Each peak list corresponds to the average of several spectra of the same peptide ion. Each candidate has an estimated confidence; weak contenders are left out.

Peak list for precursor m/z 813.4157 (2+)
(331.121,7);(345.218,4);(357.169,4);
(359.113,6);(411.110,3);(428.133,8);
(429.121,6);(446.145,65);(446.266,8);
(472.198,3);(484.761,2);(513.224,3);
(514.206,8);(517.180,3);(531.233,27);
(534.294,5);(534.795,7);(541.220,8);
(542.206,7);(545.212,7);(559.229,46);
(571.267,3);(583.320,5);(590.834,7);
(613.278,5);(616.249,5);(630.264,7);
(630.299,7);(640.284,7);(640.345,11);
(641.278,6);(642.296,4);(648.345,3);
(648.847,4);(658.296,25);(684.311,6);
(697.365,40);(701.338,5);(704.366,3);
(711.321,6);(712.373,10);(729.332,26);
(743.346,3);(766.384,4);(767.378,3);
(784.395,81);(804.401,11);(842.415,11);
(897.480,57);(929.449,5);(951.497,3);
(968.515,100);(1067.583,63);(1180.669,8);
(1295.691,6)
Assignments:
m/z 331.121: b_3
m/z 345.218: y_3
m/z 357.169: int QDI
m/z 359.113: int DQD
m/z 428.133: b_4-H2O
m/z 429.121: b_4-NH3
m/z 446.145: b_4
m/z 446.266: y_4
m/z 472.198: int DQDI
m/z 484.761: y_10++
m/z 531.233: a_5
m/z 534.294: y_11++
m/z 541.220: b_5-H2O
m/z 542.206: b_5-NH3
m/z 559.229: b_5
m/z 583.320: y_5
m/z 590.834: y_12++
m/z 630.299: a_6
m/z 640.284: b_6-H2O
m/z 640.345: y_6
m/z 641.278: b_6-H2O iso1
m/z 648.345: y_13++
m/z 648.847: y_13++ iso1
m/z 658.296: b_6
m/z 697.365: y_7
m/z 701.338: a_7
m/z 711.321: b_7-H2O
m/z 712.373: y_14++
m/z 729.332: b_7
m/z 766.384: y_8-H2O
m/z 767.378: y_8-H2O iso1
m/z 784.395: y_8
m/z 804.401: parent-H2O++
m/z 842.415: b_8
m/z 897.480: y_9
m/z 929.449: b_9
m/z 951.497: y_10-NH3
m/z 968.515: y_10
m/z 1067.583: y_11
m/z 1180.669: y_12
m/z 1295.691: y_13
Match: SDQDIVALSGGHTLGR (0.99)
PTMs: none | Formula: C67H112N22O25 | Cleavages seen: 12 of 15

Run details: Source organism: Zea mays. These are CID spectra.